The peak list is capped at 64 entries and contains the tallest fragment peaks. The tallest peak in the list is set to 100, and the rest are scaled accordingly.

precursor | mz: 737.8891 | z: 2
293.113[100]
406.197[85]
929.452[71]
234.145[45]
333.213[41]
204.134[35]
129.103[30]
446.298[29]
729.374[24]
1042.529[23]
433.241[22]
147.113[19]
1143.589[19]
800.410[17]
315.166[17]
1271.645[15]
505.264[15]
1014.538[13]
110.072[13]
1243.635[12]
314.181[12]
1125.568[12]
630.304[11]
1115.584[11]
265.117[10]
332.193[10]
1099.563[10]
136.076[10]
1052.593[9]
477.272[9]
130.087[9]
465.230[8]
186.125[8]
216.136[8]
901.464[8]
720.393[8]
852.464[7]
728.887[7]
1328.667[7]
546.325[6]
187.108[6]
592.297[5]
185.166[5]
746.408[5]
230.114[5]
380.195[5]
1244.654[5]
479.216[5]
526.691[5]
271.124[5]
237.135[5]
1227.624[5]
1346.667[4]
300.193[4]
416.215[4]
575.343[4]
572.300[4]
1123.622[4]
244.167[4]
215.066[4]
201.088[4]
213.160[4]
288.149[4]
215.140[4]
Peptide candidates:
#1 MRVNEVAEITQGK	0.99
PTMs: none
Molecular formula: C61H107N19O21S
Precursor error: +1.8 ppm
Bond coverage: 9 of 12
From protein: Ferrochelatase (HCBAA847_0443, A0AAI8MLG6)
Location: 1-13
Protein's organism: Helicobacter cinaedi
Measured neutral mass: 1473.764 Da
Order not shown by the fragments: M1-R2, V3-E5
Annotation:
929.452 b8
204.134 y2
129.103 y1-H2O
729.374 b6
1042.529 b9
433.241 y4
147.113 y1
1143.589 b10
800.410 b7
315.166 y3-NH3
1271.645 b11
1014.538 a9
314.181 y3-H2O
1125.568 b10-H2O
630.304 b5
1115.584 a10
332.193 y3
130.087 y1-NH3
465.230 b8++
186.125 y2-H2O
728.887 parent-H2O++
1328.667 b12
546.325 y5
187.108 y2-NH3
746.408 y7
271.124 b2-NH3
416.215 y4-NH3
572.300 b10++
288.149 b2

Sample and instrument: Taxon: Helicobacter cinaedi CCUG 18818 = ATCC BAA-847. Sample details: strain: ATCC BAA-847. For digestion, trypsin was used. Instrument = Q Exactive HF.